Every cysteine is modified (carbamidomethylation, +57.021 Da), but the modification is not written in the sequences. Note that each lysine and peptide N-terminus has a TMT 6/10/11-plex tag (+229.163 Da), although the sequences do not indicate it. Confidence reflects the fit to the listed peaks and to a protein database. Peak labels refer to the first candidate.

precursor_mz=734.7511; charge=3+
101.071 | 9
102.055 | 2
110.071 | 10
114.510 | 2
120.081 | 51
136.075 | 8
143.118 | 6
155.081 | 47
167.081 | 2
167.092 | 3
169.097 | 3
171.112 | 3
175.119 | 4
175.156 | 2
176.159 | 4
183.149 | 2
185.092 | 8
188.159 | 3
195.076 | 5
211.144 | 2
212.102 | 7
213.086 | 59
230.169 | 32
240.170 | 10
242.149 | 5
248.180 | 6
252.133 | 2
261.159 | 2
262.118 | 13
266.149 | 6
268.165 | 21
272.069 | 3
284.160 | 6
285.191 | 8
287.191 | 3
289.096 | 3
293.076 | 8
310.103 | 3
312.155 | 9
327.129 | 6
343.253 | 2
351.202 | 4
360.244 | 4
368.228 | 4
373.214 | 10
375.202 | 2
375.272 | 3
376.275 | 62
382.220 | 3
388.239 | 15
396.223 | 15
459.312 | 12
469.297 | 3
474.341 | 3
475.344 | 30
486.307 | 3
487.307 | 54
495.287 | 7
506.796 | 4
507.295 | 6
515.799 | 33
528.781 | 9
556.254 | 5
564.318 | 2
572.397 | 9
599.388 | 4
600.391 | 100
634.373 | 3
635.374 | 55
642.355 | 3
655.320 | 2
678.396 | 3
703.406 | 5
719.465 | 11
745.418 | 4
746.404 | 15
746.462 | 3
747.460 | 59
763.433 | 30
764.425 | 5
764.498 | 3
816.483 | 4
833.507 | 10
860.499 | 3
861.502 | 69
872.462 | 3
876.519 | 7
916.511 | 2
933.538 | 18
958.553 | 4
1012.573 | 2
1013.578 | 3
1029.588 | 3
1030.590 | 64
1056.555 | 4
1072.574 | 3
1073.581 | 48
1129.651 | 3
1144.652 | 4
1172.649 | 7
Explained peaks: y1 +K = 376.28 | y2 +V = 475.34 | y3 +C = 635.37 | y4 +Q = 763.43 | y4 2+ = 382.22 | y5 +L = 876.52 | y6 +G = 933.54 | y7 +P = 1030.59 | y7 2+ = 515.80 | y8 +V = 1129.65 | b1 +G = 287.19 | b2 +T = 388.24 | b3 +V = 487.31 | b4 +L = 600.39 | b5 +F = 747.46 | b6 +N = 861.50 | b7 +P = 958.55 | b8 +D = 1073.58 | b9 +V = 1172.65 | y4-H2O = 745.42 | y4-NH3 = 746.40 | y6-NH3 = 916.51 | b3-H2O = 469.30 | b8-NH3 = 1056.56 | a2 = 360.24 | a3 = 459.31 | a4 = 572.40 | a5 = 719.47 | a6 = 833.51 | a9 = 1144.65 | internal-GL-CO = 143.12 | internal-PG = 155.08 | internal-GL = 171.11 | internal-PD-CO = 185.09 | internal-NP = 212.10 | internal-PD = 213.09 | internal-LQ = 242.15 | internal-LF = 261.16 | internal-FN = 262.12 | internal-PGL = 268.17 | internal-QC = 289.10 | internal-PDV = 312.16 | internal-NPD = 327.13 | internal-LFN = 375.20 | internal-PGLQ = 396.22 | internal-PGLQC = 556.25 | internal-PGLQCV = 655.32 | imm. Q = 101.07 | imm. F = 120.08 | cleaved tag = 230.17
Proposed peptide: GTVLFNPDVPGLQCVK, 99%
Modifications: only the fixed ones | Error: +1.4 ppm | Explained intensity: 83% | Bond coverage: 15 of 15 | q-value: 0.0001 | Residues the ladder does not order: none

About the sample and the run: The sample was obtained from Homo sapiens. Cells lysed in RapiGest/HEPES, reduced (DTT), alkylated (iodoacetamide), two-step trypsin digestion, iST desalting, TMT-10plex labelling, high-pH reversed-phase fractionation; nanoLC C18 on Q Exactive Plus, DDA top-10. Sample conditions: strain: A549; material: cells; time: 3 days after transfection; medium: DMEM with 10% fetal calf serum; mixed conditions: siControl and siKMT9alpha knock-down, 4 replicates each. Digested with trypsin. The method of fragmentation was HCD.